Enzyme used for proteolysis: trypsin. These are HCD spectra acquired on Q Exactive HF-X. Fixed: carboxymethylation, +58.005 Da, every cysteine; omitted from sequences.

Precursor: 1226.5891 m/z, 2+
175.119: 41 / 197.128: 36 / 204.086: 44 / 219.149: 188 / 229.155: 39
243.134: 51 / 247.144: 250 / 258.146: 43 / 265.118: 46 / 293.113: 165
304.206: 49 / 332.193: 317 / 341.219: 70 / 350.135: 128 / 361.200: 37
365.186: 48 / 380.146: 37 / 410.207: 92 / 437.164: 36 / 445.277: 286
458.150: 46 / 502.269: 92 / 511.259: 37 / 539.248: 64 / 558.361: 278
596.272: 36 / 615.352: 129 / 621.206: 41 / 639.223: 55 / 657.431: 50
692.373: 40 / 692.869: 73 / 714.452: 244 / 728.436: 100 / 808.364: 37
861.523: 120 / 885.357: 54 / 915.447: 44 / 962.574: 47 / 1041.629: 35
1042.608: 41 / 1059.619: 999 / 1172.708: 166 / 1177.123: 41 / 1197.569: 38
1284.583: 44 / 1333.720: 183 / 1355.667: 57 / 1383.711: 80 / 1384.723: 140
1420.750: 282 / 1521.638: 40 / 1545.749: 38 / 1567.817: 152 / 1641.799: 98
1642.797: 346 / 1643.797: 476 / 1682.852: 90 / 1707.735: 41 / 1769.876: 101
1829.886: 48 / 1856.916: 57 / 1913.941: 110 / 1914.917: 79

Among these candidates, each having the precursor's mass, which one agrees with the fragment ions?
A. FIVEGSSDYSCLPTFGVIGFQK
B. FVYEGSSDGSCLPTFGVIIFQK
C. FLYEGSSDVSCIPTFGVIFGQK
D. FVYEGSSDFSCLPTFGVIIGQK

FVYEGSSDFSCLPTFGVIIGQK, option D. Totals of matched b and y ions: 0 for A, 10 for B, 1 for C and 21 for D.

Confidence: 0.99
Interpreted peaks: 219.149 is a2, 247.144 is b2, 258.146 is y2-NH3, 265.118 is internal YE-CO, 293.113 is internal YE, 332.193 is y3, 350.135 is internal YEG, 410.207 is b3, 437.164 is internal YEGS, 445.277 is y4, 502.269 is internal PTFGV, 539.248 is b4, 558.361 is y5, 596.272 is b5, 615.352 is internal PTFGVI, 657.431 is y6, 714.452 is y7, 861.523 is y8, 885.357 is b8, 962.574 is y9, 1059.619 is y10, 1172.708 is y11, 1333.720 is y12, 1420.750 is y13, 1567.817 is y14, 1682.852 is y15, 1769.876 is y16, 1856.916 is y17, 1913.941 is y18